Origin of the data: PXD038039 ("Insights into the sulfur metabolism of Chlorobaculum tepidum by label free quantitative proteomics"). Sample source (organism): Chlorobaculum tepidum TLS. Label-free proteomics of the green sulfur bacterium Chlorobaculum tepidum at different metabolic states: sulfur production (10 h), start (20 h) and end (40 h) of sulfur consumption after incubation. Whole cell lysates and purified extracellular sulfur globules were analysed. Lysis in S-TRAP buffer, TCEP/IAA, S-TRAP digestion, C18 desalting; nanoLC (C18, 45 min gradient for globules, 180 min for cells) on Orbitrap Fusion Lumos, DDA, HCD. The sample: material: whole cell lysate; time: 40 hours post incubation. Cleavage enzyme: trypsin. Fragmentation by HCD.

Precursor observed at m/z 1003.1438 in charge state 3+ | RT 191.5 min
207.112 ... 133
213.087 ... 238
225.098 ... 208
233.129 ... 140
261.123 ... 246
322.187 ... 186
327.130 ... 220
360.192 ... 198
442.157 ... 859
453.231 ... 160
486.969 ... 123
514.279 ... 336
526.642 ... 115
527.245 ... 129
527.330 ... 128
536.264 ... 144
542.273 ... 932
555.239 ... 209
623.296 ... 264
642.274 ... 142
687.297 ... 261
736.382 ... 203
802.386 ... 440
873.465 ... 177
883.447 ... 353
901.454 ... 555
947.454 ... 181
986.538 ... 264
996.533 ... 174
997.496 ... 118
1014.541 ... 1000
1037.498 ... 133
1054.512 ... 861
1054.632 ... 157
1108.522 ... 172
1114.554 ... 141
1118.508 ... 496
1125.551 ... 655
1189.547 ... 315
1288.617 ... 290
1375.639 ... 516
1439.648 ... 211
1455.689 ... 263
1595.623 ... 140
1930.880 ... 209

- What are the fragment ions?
  1014.541 [b9], 542.273 [b5], 1054.512 [y9-64], 442.157 [int. PDND], 1125.551 [y10-64], 901.454 [b8], 1375.639 [y12-64], 1118.508 [y9], 802.386 [b7], 883.447 [b8-18], 514.279 [a5], 1189.547 [y10], 1288.617 [y11-64], 623.296 [y5-64], 1455.689 [b13], 687.297 [y5], 261.123 [int. PY], 213.087 [int. PD], 327.130 [int. PDN], 1439.648 [y12], 555.239 [int. PDNDL], 225.098 [b2], 736.382 [y6-64], 360.192 [int. PYV], 322.187 [y2], 947.454 [y7], 873.465 [a8], 996.533 [b9-18], 453.231 [y3], 536.264 [y4-64], 642.274 [int. PDNDLS], 233.129 [int. PY-28], 997.496 [y8-64]

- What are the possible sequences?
  HSLGFPYVLPDNDLSYAGNFLSM(+15.99)MFR
Confidence: 85%
Also possible: HSLGFPYVLPDNDLSYAGNFLSMM(+15.99)FR (prob. 15%)
These differ only in where the modification sits.

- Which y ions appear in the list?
  y2, y3, y5, y7, y9, y10 and y12.

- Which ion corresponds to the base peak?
  That's b9 at m/z 1014.541, in other words the first 9 residues (HSLGFPYVL), charge 1+.

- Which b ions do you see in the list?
  b2, b5, b7, b8, b9 and b13.